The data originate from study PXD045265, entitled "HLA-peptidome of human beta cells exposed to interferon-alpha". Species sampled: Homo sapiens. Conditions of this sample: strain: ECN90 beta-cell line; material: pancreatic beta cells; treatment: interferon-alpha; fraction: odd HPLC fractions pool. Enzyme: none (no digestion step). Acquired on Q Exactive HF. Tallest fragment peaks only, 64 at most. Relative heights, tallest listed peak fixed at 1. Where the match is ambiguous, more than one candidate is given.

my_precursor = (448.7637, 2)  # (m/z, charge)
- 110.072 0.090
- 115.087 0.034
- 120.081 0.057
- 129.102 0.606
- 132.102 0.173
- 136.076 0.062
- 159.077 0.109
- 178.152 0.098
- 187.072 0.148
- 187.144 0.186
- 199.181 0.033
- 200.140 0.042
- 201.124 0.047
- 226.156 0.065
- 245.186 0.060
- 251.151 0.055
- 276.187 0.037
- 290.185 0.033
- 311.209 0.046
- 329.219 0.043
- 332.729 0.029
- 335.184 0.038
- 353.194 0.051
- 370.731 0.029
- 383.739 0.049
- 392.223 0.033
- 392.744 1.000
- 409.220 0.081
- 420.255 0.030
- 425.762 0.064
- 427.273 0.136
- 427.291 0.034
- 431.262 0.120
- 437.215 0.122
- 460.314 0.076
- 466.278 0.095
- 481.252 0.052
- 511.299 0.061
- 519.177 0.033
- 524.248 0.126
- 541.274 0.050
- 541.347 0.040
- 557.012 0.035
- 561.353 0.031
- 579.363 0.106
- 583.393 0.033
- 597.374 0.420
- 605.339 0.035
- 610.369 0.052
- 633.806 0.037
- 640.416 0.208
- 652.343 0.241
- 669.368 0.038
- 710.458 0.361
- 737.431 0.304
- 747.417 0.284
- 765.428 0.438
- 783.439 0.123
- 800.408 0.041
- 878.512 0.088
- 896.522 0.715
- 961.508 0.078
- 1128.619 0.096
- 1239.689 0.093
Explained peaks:
  132.10 y1
  245.19 y2
  460.31 y4
  597.37 y5
  710.46 y6
  420.26 y7²⁺
  187.07 b2
  437.22 b4
  524.25 b5
  652.34 b6
  765.43 b7
  579.36 y5-H2O
  290.19 y5-H2O²⁺
  747.42 b7-H2O
  159.08 a2
  409.22 a4
  737.43 a7
  896.52 parent
  311.21 SKL-H2O internal
  329.22 SKL internal
  335.18 HSK-H2O internal
  353.19 HSK internal
  466.28 LHSK internal
  110.07 Imm-H
Putative IDs:
#1 GELHSKLI - near certain
Formula: C40H69N11O12
Monoisotopic mass: 895.5127 Da
Precursor mass error: +0.1 ppm
Intensity explained: 51%
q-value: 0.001
Residues whose order the peaks leave open: none